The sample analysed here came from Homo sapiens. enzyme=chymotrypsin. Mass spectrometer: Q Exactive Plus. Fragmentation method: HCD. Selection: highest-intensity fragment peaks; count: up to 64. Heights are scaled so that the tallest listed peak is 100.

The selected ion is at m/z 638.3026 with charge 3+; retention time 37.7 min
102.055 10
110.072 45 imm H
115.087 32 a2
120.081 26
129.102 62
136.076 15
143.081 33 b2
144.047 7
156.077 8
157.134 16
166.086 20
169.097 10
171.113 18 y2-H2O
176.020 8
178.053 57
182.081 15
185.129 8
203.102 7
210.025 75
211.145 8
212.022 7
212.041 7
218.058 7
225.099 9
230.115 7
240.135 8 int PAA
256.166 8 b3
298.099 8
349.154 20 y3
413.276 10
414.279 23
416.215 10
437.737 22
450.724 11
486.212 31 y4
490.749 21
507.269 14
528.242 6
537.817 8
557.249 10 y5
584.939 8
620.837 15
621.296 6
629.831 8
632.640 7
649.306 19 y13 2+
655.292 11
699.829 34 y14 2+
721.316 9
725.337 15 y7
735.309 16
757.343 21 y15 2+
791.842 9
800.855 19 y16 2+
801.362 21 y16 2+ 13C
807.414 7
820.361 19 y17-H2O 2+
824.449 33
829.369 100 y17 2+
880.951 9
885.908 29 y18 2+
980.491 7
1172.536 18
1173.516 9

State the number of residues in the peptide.
20 residues.

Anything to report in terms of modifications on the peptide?
Yes. What should be reported: carbamidomethylation on C18.

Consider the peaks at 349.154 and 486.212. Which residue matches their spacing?
Spacing 137.058 -> histidine (H), residue mass 137.059.

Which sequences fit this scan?
AALGSDTGGSTRNPAAHC(cam)GL (prob. 0.99)